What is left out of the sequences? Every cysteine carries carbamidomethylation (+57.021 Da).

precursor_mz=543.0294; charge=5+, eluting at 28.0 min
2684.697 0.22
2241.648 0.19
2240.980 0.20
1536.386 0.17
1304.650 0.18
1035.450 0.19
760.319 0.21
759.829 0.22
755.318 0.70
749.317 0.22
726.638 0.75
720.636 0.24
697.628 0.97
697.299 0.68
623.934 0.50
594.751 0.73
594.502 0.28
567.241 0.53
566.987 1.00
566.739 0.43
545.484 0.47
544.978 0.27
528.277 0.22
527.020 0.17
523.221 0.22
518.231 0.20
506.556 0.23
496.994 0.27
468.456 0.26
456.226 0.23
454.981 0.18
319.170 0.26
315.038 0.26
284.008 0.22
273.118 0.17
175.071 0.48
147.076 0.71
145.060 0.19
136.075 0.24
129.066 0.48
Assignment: SSSGQSSGYSQHGSGSGHSSGYGQHGSR at M+1 (prob. 0.90)
Modified residues: none
Formula: C106H156N40O45
Monoisotopic mass: 2709.1148 Da
Share of listed intensity explained: 39%
Backbone bonds with an ion: 8 of 27
From protein: Hornerin (HRNR, Q86YZ3)
Location: 236-263
Order not shown by the fragments: S3-Q5, G8-Y9, S10-H12, G13-H18, S19-Q24, G26-R28
What each peak is: 697.63 y21+++ 13C; 147.08 a2+; 755.32 y23+++; 697.30 y21+++; 623.93 y19+++; 175.07 b2+; 319.17 y3+; 136.08 immonium Y; 456.23 y4+; 506.56 y16+++; 518.23 y10++; 1035.45 y10+; 273.12 internal-SGQ

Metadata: Sample from Homo sapiens. Cleaved with trypsin. The peptide ions were fragmented by HCD.